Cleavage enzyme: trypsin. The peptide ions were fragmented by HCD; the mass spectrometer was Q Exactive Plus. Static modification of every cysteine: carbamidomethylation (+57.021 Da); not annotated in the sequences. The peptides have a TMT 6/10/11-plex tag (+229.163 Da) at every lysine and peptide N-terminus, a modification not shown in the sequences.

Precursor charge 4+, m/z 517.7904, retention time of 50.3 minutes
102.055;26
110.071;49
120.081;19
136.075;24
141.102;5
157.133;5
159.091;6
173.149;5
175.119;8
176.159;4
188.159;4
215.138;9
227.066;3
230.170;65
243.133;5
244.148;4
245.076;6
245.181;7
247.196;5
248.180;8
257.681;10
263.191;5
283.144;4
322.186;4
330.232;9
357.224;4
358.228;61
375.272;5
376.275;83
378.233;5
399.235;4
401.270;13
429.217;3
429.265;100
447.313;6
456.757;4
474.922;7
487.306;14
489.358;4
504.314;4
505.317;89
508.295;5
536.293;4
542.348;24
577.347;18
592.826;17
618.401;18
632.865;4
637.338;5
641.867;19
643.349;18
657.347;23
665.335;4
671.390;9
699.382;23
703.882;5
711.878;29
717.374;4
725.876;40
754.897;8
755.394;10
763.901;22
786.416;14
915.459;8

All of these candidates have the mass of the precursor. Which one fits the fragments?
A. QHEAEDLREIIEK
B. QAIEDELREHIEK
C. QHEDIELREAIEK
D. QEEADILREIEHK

Choice B, QAIEDELREHIEK. Series b and y, matched ions: 5 for A, 17 for B, 5 for C and 7 for D.

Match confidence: confident
Peaks accounted for: 102.055 -> imm. E | 110.071 -> imm. H | 215.138 -> int IE-28 | 227.066 -> int ED-18 | 230.170 -> cleaved tag | 243.133 -> int IE | 245.076 -> int ED | 330.232 -> a1 | 358.228 -> b1 | 376.275 -> y1 | 378.233 -> y4^2 | 399.235 -> int ELR | 401.270 -> a2 | 429.265 -> b2 | 487.306 -> y2-18 | 505.317 -> y2 | 536.293 -> int LREH | 542.348 -> b3 | 577.347 -> y7^2 | 592.826 -> b8^2 | 618.401 -> y3 | 632.865 -> y8-18^2 | 641.867 -> y8^2 | 657.347 -> b9^2 | 671.390 -> b4 | 699.382 -> y9^2 | 725.876 -> b10^2 | 754.897 -> y10-18^2 | 755.394 -> y10-17^2 | 763.901 -> y10^2 | 786.416 -> b5 | 915.459 -> b6